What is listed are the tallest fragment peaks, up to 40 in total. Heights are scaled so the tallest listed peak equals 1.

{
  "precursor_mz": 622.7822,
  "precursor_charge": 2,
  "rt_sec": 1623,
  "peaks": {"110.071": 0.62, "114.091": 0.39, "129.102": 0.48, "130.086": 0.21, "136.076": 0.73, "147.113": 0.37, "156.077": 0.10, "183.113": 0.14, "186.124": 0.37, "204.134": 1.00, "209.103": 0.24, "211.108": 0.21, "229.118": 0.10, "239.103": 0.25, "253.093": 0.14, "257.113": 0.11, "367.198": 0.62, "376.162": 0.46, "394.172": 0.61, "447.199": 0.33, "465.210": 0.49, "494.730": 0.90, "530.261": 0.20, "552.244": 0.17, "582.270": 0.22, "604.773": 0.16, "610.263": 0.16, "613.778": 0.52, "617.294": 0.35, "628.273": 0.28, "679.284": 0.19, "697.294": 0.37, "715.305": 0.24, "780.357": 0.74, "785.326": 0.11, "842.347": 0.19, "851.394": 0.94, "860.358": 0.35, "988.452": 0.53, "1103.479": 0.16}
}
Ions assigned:
147.113 y1
204.134 y2
367.198 y3
530.261 y4
617.294 y5
780.357 y6
851.394 y7
988.452 y8
494.730 y8 2+
1103.479 y9
552.244 y9 2+
257.113 b2
394.172 b3
465.210 b4
628.273 b5
715.305 b6
129.102 y1-H2O
130.086 y1-NH3
186.124 y2-H2O
239.103 b2-H2O
376.162 b3-H2O
447.199 b4-H2O
610.263 b5-H2O
697.294 b6-H2O
860.358 b7-H2O
114.091 a1
229.118 a2
613.778 p-H2O 2+
209.103 int(HA)
253.093 int(DH)
110.071 imm H
136.076 imm Y
Assignment: (ac)-VDHAYSYYGK
Confidence: fairly high, 90%
PTMs: acetylation on the N-terminus
Elemental formula: C58H77N13O18
Calculated mass: 1243.5510 Da
Precursor mass error: -0.9 ppm
Intensity explained: 91%
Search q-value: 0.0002
Neutral mass: 1243.550 Da

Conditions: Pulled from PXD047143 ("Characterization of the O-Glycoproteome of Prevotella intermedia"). The sample was sourced from Prevotella intermedia ATCC 25611 = DSM 20706. Sample conditions: strain: ATCC 25611. Protease for the digest: trypsin. Run on Orbitrap Fusion Lumos.